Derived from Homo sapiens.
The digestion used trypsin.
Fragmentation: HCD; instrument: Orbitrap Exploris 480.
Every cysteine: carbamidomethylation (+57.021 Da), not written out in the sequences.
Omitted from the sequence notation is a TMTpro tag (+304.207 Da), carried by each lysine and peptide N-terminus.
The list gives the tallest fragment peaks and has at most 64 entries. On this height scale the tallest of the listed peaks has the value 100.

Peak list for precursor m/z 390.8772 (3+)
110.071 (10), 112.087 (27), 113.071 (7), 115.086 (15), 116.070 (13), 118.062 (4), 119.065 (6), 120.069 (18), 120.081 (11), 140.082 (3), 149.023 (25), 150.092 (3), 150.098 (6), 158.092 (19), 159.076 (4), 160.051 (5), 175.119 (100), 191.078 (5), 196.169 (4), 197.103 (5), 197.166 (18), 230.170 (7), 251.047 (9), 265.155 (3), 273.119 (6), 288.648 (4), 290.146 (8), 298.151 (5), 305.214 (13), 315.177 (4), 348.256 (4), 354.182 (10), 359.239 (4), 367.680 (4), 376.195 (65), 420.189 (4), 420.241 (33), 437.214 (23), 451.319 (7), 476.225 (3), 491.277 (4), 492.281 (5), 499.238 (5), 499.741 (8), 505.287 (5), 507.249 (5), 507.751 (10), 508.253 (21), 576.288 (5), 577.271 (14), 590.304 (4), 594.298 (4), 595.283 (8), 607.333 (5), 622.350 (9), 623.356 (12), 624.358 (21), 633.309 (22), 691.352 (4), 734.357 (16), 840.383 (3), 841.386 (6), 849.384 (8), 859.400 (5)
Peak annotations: 175.119 (y(1)); 290.146 (y(2)); 437.214 (y(3)); 376.195 (y(6)++); 420.241 (b(1)); 158.092 (y(1)-NH3); 273.119 (y(2)-NH3); 420.189 (y(3)-NH3); 576.288 (y(4)-NH3); 288.648 (y(4)-NH3++); 633.309 (y(5)-NH3); 734.357 (y(6)-NH3); 367.680 (y(6)-NH3++); 159.076 (TG internal); 315.177 (TGR internal); 476.225 (GRFD internal); 112.087 (imm R-NH3); 120.081 (imm F); 305.214 (cleaved tag)
Potential peptides:
- DTGRFDR	98%
Formula: C43[13C]7H80N14[15N]2O16
Monoisotopic mass: 1169.6114 Da
Cleavages seen: 4 of 6
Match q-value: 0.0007
Protein match: Chondroitin sulfate synthase 2 (CHPF, Q8IZ52)
Position in protein: 665-671
Organism: Homo sapiens
Stretches of unproven order: T2-R4